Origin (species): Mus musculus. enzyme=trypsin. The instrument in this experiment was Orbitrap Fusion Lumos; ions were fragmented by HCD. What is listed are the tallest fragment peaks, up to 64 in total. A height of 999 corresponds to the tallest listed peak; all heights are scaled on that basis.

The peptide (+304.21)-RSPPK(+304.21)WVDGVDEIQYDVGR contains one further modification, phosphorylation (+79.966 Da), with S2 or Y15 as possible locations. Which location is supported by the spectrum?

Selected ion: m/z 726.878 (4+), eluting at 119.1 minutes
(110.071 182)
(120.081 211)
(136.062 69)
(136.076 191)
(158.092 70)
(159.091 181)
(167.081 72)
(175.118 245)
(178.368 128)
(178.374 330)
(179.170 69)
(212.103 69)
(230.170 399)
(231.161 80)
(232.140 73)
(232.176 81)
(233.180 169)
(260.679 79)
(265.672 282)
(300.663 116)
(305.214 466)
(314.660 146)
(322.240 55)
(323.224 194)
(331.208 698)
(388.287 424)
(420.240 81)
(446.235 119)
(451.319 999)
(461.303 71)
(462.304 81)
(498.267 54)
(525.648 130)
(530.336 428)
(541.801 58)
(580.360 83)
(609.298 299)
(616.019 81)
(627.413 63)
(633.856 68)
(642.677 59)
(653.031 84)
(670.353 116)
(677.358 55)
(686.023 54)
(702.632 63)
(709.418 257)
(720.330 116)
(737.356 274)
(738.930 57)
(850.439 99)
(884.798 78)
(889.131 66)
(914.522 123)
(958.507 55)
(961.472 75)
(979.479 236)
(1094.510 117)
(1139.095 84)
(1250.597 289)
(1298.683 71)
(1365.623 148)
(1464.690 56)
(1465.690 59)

Site = S2; peptide = (+304.21)-RS(+79.97)PPK(+304.21)WVDGVDEIQYDVGR. Ion evidence (y5 at 609.298, y6 at 737.356 and y11 at 1250.597) fits S2, not Y15.

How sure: 99%
Fragment matches: 175.118 y1; 232.140 y2; 331.208 y3; 446.235 y4; 609.298 y5; 737.356 y6; 850.439 y7; 979.479 y8; 1094.510 y9; 1250.597 y11; 1365.623 y12; 1464.690 y13; 1139.095 y17²⁺; 231.161 b1²⁺; 314.660 b2²⁺; 642.677 b11³⁺; 158.092 y1-NH3; 720.330 y6-NH3; 961.472 y8-H2O; 530.336 b2-H3PO4; 265.672 b2-H3PO4²⁺; 914.522 b11-H3PO4²⁺; 627.413 PPK(+304.21) internal; 136.076 immonium Y; 159.091 immonium W; 305.214 cleaved tag; 1465.690 y13 isotope